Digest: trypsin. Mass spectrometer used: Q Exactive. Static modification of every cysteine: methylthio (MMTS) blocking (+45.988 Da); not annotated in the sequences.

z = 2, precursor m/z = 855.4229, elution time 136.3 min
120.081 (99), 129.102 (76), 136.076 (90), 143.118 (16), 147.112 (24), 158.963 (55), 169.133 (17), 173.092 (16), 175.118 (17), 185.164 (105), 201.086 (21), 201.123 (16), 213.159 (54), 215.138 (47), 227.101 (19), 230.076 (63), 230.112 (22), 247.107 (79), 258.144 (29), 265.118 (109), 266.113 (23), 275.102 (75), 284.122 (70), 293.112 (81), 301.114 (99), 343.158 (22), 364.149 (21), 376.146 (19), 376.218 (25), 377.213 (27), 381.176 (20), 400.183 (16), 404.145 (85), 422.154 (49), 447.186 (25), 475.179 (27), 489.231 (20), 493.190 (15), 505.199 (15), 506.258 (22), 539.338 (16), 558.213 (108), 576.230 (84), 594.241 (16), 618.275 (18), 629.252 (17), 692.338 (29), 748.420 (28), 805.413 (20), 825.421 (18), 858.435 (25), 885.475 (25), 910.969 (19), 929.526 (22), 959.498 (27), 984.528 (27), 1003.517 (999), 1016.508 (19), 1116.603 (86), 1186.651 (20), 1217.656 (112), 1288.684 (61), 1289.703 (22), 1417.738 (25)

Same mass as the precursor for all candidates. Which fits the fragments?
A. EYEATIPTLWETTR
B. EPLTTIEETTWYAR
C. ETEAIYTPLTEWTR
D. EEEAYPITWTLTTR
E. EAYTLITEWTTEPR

EYEATIPTLWETTR, candidate A.

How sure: 0.99
Marked peaks: 136.076 (immonium Y), 173.092 (int(AT)), 175.118 (y1), 201.086 (int(EA)), 215.138 (int(TI)), 265.118 (a2), 275.102 (b2-18), 293.112 (b2), 364.149 (int(YEA)), 377.213 (y3), 404.145 (b3-18), 422.154 (b3), 475.179 (b4-18), 489.231 (y4-17), 493.190 (b4), 506.258 (y4), 576.230 (b5-18), 594.241 (b5), 692.338 (y5), 805.413 (y6), 1003.517 (y8), 1116.603 (y9), 1217.656 (y10), 1288.684 (y11), 1417.738 (y12)